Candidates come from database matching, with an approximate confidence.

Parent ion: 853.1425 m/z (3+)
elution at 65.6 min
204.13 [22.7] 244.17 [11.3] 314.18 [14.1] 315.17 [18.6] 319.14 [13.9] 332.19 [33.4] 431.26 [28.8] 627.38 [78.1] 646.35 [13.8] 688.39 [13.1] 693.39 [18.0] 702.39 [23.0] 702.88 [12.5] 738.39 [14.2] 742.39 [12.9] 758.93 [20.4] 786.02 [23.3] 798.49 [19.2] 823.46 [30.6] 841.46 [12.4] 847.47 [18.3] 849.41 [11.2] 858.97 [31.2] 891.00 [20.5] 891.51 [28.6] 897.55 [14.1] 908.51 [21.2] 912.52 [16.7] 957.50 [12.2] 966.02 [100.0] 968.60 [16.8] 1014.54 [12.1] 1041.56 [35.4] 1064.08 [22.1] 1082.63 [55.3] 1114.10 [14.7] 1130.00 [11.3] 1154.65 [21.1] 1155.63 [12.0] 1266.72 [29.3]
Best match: RNITLSLVANPSHLEAVDPVVQGK
Conf.: confident, 99%
Monoisotopic mass: 2556.4024 Da
Error: +1.3 ppm
Bond coverage: 15 of 23
Observed mass: 2556.406 Da
Peak annotations:
  966.02 b18++
  627.38 y6+
  1082.63 b10+
  1041.56 y10+
  332.19 y3+
  858.97 b16++
  823.46 b15++
  1266.72 b12+
  431.26 y4+
  702.39 b13++
  204.13 y2+
  1064.08 b20++
  908.51 b17++
  1154.65 y11+
  758.93 b14++
  798.49 b7+
  315.17 y3-NH3+
  847.47 precursor-NH3+++
  693.39 b13-H2O++
  968.60 b9+
  912.52 y9+
  738.39 y14++
  314.18 y3-H2O+
  897.55 b8+
  646.35 y12++
  957.50 b18-NH3++
  1014.54 b19++

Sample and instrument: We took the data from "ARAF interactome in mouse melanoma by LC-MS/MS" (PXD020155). The sample derives from Mus musculus. The study asks which proteins bind ARAF in NRAS-mutated mouse melanoma cells. Endogenous ARAF was immunoprecipitated from ARAF-only cells (BRAF and CRAF double knockout, 5 replicates) and from control cells with shRNA knockdown of ARAF (4 replicates). The immune complexes were compared by label-free quantitative LC-MS/MS. Conditions of this sample: strain: NRAS-mutated mouse melanoma cells; material: cultured melanoma cells; medium: HAM F-12 with 10% fetal bovine serum; extract: anti-ARAF immunoprecipitation, on-bead tryptic digest. Protease: trypsin. Run on Q Exactive HF-X, fragmented with HCD.